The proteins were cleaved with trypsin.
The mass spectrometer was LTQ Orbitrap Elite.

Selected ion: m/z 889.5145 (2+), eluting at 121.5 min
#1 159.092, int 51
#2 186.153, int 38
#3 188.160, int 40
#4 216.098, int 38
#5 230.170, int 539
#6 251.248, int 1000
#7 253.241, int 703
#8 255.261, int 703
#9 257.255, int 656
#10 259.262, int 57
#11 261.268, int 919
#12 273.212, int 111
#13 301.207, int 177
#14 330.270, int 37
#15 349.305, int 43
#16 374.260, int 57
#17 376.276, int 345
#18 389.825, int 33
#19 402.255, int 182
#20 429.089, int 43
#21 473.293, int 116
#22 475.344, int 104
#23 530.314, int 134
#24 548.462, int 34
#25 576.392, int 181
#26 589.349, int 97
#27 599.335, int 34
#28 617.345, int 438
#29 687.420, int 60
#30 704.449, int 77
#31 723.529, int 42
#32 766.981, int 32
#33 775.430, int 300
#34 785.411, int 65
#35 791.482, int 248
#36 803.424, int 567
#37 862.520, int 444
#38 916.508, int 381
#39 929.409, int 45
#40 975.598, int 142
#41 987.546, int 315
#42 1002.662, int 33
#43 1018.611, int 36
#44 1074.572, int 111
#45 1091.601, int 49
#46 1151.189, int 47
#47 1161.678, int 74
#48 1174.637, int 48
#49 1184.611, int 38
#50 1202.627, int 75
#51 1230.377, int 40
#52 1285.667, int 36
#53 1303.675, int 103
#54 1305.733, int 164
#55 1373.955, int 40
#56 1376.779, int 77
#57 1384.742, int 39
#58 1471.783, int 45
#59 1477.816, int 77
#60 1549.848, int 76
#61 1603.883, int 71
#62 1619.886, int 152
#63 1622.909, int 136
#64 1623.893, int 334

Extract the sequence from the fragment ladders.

In neutral form, the 2+ precursor at m/z 889.5145 has a mass of 1777.014 Da.

y series read C-terminus first; origin at water plus a proton (19.018):
y1 376.276: +357.258 = K(+229.16)
y2 475.344: +99.068 = V
y3 576.392: +101.048 = T
y4 704.449: +128.057 = Q
y5 791.482: +87.033 = S
y6 862.520: +71.038 = A
y7 975.598: +113.078 = L/I
y8 1161.678: +186.080 = W
y10 1305.733: +144.055 = possibly G + S
y11 1376.779: +71.046 = A
y12 1477.816: +101.037 = T
Remainder from the last y ion to MH+: 300.21 = A with the terminal +229.16

Series: b; read from: N-terminus; start: a proton (1.007):
b1 301.207: +300.200 = A with the terminal +229.16
b2 402.255: +101.048 = T
b3 473.293: +71.038 = A
b4 530.314: +57.021 = G
b5 617.345: +87.031 = S
b6 803.424: +186.079 = W
b7 916.508: +113.084 = L/I
b8 987.546: +71.038 = A
b9 1074.572: +87.026 = S
b10 1202.627: +128.055 = Q
b11 1303.675: +101.048 = T
The gap from the last b ion to the whole peptide (MH+, less water) is 456.34, which corresponds to possibly K(+229.16) + V

Match: (+229.16)-ATAGSWIASQTVK(+229.16), calculated mass 1777.014 Da. The ladders do not distinguish L from I.

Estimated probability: 99%
Labelled peaks:
- 803.42: b6
- 230.17: intact tag
- 862.52: y6
- 617.35: b5
- 916.51: b7
- 376.28: y1
- 987.55: b8
- 775.43: a6
- 791.48: y5
- 402.26: b2
- 576.39: y3
- 301.21: b1
- 1305.73: y10
- 975.60: y7
- 530.31: b4
- 473.29: b3
- 273.21: a1
- 1074.57: b9
- 475.34: y2
- 1303.68: b11
- 589.35: a5
- 1477.82: y12
- 1376.78: y11
- 704.45: y4
- 1202.63: b10
- 1161.68: y8
- 785.41: b6-H2O
- 687.42: y4-NH3
- 374.26: a2
- 159.09: Imm-W
- 1174.64: a10
- 1384.74: b12-H2O
- 216.10: int SQ
- 1285.67: b11-H2O
- 599.34: b5-H2O